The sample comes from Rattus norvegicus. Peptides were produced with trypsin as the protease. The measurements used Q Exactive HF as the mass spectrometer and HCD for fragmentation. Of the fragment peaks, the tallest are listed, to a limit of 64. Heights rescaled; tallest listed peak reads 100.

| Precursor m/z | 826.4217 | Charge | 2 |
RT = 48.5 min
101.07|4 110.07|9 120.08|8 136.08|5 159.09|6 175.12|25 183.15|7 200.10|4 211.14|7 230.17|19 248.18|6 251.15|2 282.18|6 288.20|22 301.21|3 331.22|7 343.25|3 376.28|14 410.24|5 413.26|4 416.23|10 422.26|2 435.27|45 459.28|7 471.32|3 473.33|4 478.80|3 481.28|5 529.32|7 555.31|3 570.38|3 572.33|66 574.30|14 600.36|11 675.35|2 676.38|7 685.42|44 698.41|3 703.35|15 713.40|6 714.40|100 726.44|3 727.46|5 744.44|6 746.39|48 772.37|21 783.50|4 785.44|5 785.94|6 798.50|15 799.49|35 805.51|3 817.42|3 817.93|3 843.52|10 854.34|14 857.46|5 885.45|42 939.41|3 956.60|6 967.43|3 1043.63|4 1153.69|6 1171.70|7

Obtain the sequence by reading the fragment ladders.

The precursor, m/z 826.4217 with charge state 2+, has neutral mass 1650.829 Da.

With water plus a proton (19.018) as the starting point, the y ladder from the C-terminus reads:
y1 175.12: +156.10 = R
y2 288.20: +113.08 = L/I
y3 435.27: +147.07 = F
y4 572.33: +137.06 = H
y5 685.42: +113.09 = L/I
y6 798.50: +113.08 = L/I
Last y -> MH+ (whole peptide): 853.34 = a gap (residues unknown)

b ladder, read from the N-terminal end, beginning with a proton (1.007):
b1 331.22: +330.21 = T with the terminal +229.16
b2 459.28: +128.06 = Q
b3 574.30: +115.02 = D
b4 703.35: +129.05 = E
b5 854.34: +150.99 = C(+47.98)
b6 967.43: +113.09 = L/I

matched_peptide = [TMT6plex]-TQDEC[Trioxidation]ILHFLR; calculated_mass = 1650.824 Da. The masses do not tell L from I, so that choice is not read from the ladders.

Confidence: 90%
Peak labels: imm Q (101.07), imm H (110.07), imm F (120.08), y1+ (175.12), whole tag (230.17), y2+ (288.20), b1+ (331.22), y3+ (435.27), b2+ (459.28), y4-NH3+ (555.31), y4+ (572.33), b3+ (574.30), a4+ (675.35), y5+ (685.42), b4+ (703.35), y6+ (798.50), parent-H2O++ (817.42), parent-H2O++ isotope (817.93), b5+ (854.34), b6+ (967.43)